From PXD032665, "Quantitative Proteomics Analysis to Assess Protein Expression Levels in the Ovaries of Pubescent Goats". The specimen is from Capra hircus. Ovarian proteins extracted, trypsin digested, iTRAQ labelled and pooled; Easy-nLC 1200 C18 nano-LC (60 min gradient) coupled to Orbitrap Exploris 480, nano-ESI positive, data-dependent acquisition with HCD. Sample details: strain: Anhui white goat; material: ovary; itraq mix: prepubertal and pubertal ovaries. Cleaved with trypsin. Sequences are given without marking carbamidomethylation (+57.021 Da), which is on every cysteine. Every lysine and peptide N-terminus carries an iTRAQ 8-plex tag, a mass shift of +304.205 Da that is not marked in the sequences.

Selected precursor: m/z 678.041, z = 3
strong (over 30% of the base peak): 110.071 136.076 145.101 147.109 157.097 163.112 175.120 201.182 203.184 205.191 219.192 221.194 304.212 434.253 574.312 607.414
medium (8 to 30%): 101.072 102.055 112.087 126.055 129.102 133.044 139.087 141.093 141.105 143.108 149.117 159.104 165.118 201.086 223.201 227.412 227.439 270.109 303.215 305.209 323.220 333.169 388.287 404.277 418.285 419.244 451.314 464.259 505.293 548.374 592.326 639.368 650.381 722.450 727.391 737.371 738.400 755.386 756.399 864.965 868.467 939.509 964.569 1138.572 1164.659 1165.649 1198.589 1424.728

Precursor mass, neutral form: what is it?
Neutral mass: 2031.101 Da; formula: (m/z − 1.00728) × 3.

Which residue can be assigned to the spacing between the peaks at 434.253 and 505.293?
The gap amounts to 71.040; the matching residue is alanine (A) at residue mass 71.037.

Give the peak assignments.
175.120 [y1 +R], 607.414 [y2 +K], 304.212 [y2++], 722.450 [y3 +D], 964.569 [y5 +EL], 1164.659 [y7 +AE], 639.368 [y8++ +I], 434.253 [b1 +E], 505.293 [b2 +A], 592.326 [b3 +S], 755.386 [b4 +Y], 868.467 [b5 +I], 939.509 [b6 +A], 574.312 [b3-H2O], 737.371 [b4-H2O], 727.391 [a4], 102.055 [imm(E)], 112.087 [imm(R-NH3)], 136.076 [imm(Y)], 305.209 [intact tag]

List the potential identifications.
{"EASYIAEELDKR": 0.99}

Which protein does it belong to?
Kinesin family member 13B (KIF13B, A0A452E9J1), residues 715 to 726 (not unique: other genes encoding it, 8).

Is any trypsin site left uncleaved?
Yes: after K11 (1 in all).

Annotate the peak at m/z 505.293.
m/z 505.293 represents b2, namely the first 2 residues (EA), charge 1+.

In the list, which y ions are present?
y1, y2, y3, y5, y7 and y8.